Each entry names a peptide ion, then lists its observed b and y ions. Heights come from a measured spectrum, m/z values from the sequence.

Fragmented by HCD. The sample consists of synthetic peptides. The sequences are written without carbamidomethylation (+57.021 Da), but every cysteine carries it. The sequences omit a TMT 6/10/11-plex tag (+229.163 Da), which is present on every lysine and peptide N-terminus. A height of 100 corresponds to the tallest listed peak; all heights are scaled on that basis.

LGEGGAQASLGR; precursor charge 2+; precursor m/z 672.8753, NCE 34
175.119, 63 "y1"
232.140, 15 "y2"
343.254, 100 "b1"
345.224, 12 "y3"
400.276, 26 "b2"
432.257, 16 "y4"
503.294, 17 "y5"
529.318, 62 "b3"
586.340, 14 "b4"
631.352, 9 "y6"
643.361, 34 "b5"
702.389, 7 "y7"
714.398, 38 "b6"
759.411, 10 "y8"
816.432, 61 "y9"
842.457, 35 "b7"
913.494, 25 "b8"
945.475, 14 "y10"
1000.526, 30 "b9"
1002.496, 92 "y11"
1113.610, 11 "b10"
1170.632, 24 "b11"

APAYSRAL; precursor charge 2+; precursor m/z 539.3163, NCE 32
132.102, 6 "y1"
203.139, 13 "y2"
301.207, 100 "b1"
359.240, 2 "y3"
389.216, 6 "y7++"
398.260, 2 "b2"
438.250, 57 "b6++"
446.272, 3 "y4"
469.297, 22 "b3"
473.769, 12 "b7++"
609.336, 4 "y5"
632.361, 23 "b4"
680.373, 3 "y6"
719.393, 7 "b5"
777.425, 70 "y7"

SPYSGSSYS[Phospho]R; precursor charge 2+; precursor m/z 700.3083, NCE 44
175.119, 50 "y1"
317.202, 100 "b1"
414.255, 3 "b2"
577.318, 26 "b3"
664.350, 15 "b4"
721.372, 20 "b5"
808.404, 16 "b6"
895.436, 10 "b7"

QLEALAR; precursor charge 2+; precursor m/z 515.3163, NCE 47
175.119, 100 "y1"
246.156, 11 "y2"
358.229, 64 "b1"
359.240, 14 "y3"
430.277, 27 "y4"
471.313, 33 "b2"
559.320, 5 "y5"
600.355, 72 "b3"
671.393, 38 "b4"
672.404, 20 "y6"
784.477, 5 "b5"

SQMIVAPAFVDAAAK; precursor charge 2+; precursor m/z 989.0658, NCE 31
317.202, 14 "b1"
376.276, 43 "y1"
445.261, 26 "b2"
447.313, 30 "y2"
518.350, 18 "y3"
559.824, 2 "y9++"
576.301, 52 "b3"
589.387, 61 "y4"
595.343, 2 "y10++"
689.385, 76 "b4"
704.414, 17 "y5"
788.454, 88 "b5"
803.482, 9 "y6"
859.491, 100 "b6"
950.551, 9 "y7"
956.544, 4 "b7"
1021.588, 5 "y8"
1027.581, 5 "b8"
1118.641, 68 "y9"
1174.649, 5 "b9"
1189.678, 34 "y10"
1273.718, 3 "b10"
1288.746, 20 "y11"
1388.745, 7 "b11"
1401.830, 5 "y12"
1459.782, 1 "b12"
1530.819, 1 "b13"
1532.871, 3 "y13"
1601.856, 1 "b14"

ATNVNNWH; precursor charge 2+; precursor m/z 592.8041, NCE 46
156.077, 94 "y1"
301.207, 27 "b1"
342.156, 5 "y2"
402.255, 31 "b2"
516.298, 100 "b3"
615.366, 37 "b4"
729.409, 38 "b5"
843.452, 13 "b6"

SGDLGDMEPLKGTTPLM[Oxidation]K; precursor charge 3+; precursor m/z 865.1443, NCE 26
317.202, 7 "b1"
367.228, 7 "y4++"
376.276, 14 "y1"
489.251, 79 "b3"
523.311, 4 "y2"
602.335, 11 "b4"
659.356, 4 "b5"
675.415, 18 "y8++"
733.448, 36 "y4"
774.383, 68 "b6"
780.483, 100 "y10++"
801.434, 82 "b11++"
829.945, 18 "b12++"
834.496, 11 "y5"
880.469, 21 "b13++"
905.424, 7 "b7"
910.525, 71 "y12++"
930.992, 50 "b14++"
992.565, 18 "y7"
996.549, 7 "y14++"
1034.466, 39 "b8"
1053.091, 43 "y15++"
1109.579, 7 "b17++"

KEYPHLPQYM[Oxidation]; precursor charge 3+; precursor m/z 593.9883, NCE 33
166.053, 17 "y1"
329.117, 21 "y2"
358.739, 7 "b2++"
440.271, 19 "b3++"
457.175, 1 "y3"
488.797, 12 "b4++"
554.228, 17 "y4"
557.326, 100 "b5++"
613.869, 35 "b6++"
662.395, 1 "b7++"
667.312, 1 "y5"
716.471, 2 "b2"
726.424, 5 "b8++"
879.534, 3 "b3"
1113.646, 1 "b5"

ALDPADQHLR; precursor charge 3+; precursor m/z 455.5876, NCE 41
175.119, 18 "y1"
213.135, 3 "y3++"
288.203, 13 "y2"
301.207, 23 "b1"
414.291, 21 "b2"
425.262, 10 "y3"
529.318, 100 "b3"
553.320, 17 "y4"
626.371, 3 "b4"
668.347, 14 "y5"
697.408, 1 "b5"
739.385, 9 "y6"
812.435, 2 "b6"
836.437, 2 "y7"

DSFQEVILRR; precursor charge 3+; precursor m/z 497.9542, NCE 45
166.114, 1 "y2++"
175.119, 100 "y1"
222.656, 2 "y3++"
279.198, 5 "y4++"
328.732, 12 "y5++"
331.220, 3 "y2"
345.197, 46 "b1"
393.253, 1 "y6++"
432.229, 97 "b2"
444.304, 8 "y3"
457.283, 3 "y7++"
530.817, 3 "y8++"
557.388, 7 "y4"
574.333, 7 "y9++"
579.298, 57 "b3"
656.457, 4 "y5"
707.356, 33 "b4"
785.499, 3 "y6"
836.399, 25 "b5"
913.558, 1 "y7"
935.467, 5 "b6"
1048.551, 1 "b7"

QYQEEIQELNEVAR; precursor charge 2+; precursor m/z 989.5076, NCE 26
175.119, 42 "y1"
246.156, 12 "y2"
345.224, 32 "y3"
358.229, 100 "b1"
474.267, 8 "y4"
521.292, 41 "b2"
588.310, 15 "y5"
649.351, 33 "b3"
701.394, 37 "y6"
778.393, 35 "b4"
830.437, 15 "y7"
907.436, 44 "b5"
958.495, 32 "y8"
1020.520, 33 "b6"
1071.579, 25 "y9"
1148.578, 16 "b7"
1200.622, 21 "y10"
1277.621, 21 "b8"
1329.664, 16 "y11"
1390.705, 11 "b9"
1457.723, 14 "y12"
1620.786, 25 "y13"
1633.791, 8 "b11"
1732.859, 5 "b12"
1803.896, 6 "b13"

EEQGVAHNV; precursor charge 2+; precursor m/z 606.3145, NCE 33
232.129, 12 "y2"
359.213, 4 "b1"
369.188, 30 "y3"
440.225, 9 "y4"
488.255, 4 "b2"
490.754, 64 "b7++"
547.775, 67 "b8++"
616.314, 6 "b3"
673.335, 17 "b4"
772.404, 46 "b5"
843.441, 100 "b6"
980.500, 7 "b7"